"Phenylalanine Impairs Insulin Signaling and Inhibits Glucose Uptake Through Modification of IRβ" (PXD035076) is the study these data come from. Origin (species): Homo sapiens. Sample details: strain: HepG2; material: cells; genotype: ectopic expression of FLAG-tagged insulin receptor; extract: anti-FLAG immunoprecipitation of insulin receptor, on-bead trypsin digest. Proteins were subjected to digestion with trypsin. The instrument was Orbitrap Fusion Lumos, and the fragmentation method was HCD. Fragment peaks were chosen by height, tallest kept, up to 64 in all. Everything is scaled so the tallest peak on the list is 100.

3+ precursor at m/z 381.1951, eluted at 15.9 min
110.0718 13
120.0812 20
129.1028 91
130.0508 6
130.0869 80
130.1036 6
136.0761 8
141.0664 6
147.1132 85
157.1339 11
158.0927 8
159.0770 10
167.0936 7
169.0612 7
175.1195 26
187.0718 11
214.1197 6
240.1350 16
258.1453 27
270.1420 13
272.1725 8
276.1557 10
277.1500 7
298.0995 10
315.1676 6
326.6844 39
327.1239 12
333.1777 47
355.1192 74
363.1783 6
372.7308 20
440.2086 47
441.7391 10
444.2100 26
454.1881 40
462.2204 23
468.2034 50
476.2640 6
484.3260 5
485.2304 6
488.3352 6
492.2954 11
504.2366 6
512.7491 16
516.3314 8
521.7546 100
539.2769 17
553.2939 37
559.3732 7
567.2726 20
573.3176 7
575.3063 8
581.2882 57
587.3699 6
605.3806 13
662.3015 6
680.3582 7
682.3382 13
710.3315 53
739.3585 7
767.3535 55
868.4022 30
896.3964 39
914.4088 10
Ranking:
- VC(+57.02)H(+57.02)LLEGEK 90%
PTMs: carbamidomethylation on C2 and carbamidomethylation on H3
Formula: C48H80N14O16S
Monoisotopic mass: 1140.5597 Da
Precursor mass error: +3.3 ppm
Species: Homo sapiens
Observed mass: 1140.563 Da
Assignments:
H immonium: 110.0718
y1-H2O: 129.1028
y1-NH3: 130.0869
y1: 147.1132
y3++: 167.0936
y2-H2O: 258.1453
y2: 276.1557
y3-H2O: 315.1676
y3: 333.1777
y7++: 441.7391
y4-H2O: 444.2100
b3: 454.1881
y4: 462.2204
internal-C(+57.02)H(+57.02)L: 468.2034
y8-H2O++: 512.7491
y8++: 521.7546
a4: 539.2769
b4: 567.2726
y5: 575.3063
internal-C(+57.02)H(+57.02)LL: 581.2882
b5: 680.3582